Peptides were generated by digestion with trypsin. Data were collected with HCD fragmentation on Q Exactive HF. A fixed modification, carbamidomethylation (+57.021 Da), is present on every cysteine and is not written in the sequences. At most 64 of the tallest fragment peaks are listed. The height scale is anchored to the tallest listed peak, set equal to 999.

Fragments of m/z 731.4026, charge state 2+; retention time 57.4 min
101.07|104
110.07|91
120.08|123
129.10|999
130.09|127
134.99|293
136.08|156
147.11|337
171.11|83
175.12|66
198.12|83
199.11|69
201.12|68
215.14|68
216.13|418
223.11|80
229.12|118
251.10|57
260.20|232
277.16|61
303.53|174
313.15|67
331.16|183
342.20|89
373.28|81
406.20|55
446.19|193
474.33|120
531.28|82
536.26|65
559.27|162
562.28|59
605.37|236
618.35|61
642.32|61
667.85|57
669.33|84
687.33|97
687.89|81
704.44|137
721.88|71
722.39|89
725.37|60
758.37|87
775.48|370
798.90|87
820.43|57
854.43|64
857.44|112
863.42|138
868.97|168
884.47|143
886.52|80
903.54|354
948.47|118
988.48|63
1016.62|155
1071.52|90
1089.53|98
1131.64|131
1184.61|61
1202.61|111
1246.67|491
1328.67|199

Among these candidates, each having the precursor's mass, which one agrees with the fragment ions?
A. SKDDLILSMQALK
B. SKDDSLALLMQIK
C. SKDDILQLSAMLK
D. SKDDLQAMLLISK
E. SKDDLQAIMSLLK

E = SKDDLQAIMSLLK.

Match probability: 0.99
Peaks accounted for:
101.07  immonium Q
129.10  y1-H2O
130.09  y1-NH3
147.11  y1
198.12  b2-H2O
199.11  b2-NH3
201.12  int SL
216.13  b2
229.12  int DL
260.20  y2
313.15  b3-H2O
331.16  b3
373.28  y3
446.19  b4
531.28  a5
536.26  b10-H2O^2
559.27  b5
669.33  b6-H2O
687.33  b6
687.89  y12^2
704.44  y6
722.39  p-H2O^2
758.37  b7
775.48  y7
854.43  b8-NH3
903.54  y8
1016.62  y9
1071.52  b10-H2O
1089.53  b10
1131.64  y10
1184.61  b11-H2O
1202.61  b11
1246.67  y11